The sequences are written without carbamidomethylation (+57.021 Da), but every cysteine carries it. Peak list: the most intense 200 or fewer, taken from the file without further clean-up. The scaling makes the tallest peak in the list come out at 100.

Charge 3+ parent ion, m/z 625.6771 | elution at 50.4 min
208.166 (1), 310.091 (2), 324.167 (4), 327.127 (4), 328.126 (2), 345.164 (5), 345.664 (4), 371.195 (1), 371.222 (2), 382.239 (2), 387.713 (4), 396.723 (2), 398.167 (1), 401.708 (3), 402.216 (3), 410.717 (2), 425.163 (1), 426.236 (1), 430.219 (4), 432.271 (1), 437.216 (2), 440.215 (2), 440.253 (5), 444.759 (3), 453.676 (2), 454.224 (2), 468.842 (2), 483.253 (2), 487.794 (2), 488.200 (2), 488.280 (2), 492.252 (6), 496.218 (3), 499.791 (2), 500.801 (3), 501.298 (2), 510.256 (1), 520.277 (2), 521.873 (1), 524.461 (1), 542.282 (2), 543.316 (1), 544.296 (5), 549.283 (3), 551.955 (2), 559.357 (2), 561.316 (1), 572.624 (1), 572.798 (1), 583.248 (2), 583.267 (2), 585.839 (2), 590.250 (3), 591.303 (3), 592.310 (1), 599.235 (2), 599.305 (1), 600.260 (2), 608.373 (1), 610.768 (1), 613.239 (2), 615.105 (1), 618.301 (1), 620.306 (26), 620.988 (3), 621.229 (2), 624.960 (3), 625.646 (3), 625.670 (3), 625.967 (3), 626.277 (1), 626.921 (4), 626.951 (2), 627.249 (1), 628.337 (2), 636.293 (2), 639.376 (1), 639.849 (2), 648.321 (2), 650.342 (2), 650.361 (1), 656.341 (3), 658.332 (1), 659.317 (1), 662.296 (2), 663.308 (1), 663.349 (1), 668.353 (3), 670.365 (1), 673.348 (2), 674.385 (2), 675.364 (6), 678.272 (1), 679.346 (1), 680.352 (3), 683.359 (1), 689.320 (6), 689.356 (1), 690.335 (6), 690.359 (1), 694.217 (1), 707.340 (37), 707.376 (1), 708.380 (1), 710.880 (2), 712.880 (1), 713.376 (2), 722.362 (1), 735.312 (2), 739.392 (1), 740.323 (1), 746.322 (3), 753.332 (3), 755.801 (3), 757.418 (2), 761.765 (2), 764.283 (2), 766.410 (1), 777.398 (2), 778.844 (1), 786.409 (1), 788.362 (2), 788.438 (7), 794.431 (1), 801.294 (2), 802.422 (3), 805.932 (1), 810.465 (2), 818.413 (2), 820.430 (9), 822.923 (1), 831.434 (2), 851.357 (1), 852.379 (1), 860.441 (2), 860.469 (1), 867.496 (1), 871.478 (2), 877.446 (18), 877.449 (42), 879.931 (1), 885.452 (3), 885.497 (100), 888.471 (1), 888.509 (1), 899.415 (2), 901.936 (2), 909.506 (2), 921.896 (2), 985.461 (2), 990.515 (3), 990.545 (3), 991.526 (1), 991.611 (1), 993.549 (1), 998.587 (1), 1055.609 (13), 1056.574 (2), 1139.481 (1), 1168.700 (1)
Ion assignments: b3 324.167 | b8-H2O^2 345.164 | b8-H2O^2+i 345.664 | b9-H2O^2 401.708 | b9^2 410.717 | b10-H2O^2 430.219 | y4 432.271 | internal PLNE 454.224 | b5 492.252 | y9^2 499.791 | y5-H2O 543.316 | b12^2 544.296 | b6 549.283 | y5 561.316 | b7 620.306 | y6-NH3 658.332 | y6 675.364 | a8 679.346 | b8-H2O 689.320 | b8 707.340 | b15-H2O^2 713.376 | y7 788.438 | b9-H2O 802.422 | b9 820.430 | y18-H2O^2 860.469 | y8-H2O 867.496 | b10 877.449 | y8 885.497 | b11 990.545 | y9 998.587 | y10 1055.609 | y11 1168.700
First choice: HVSPAGASIGLPLNETLAK
Probability correct: 99%
PTMs: none; Chemical formula: C83H139N23O26; Precursor error: -8.9 ppm; Backbone bonds with an ion: 12 of 18

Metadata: The proteins had been digested by trypsin.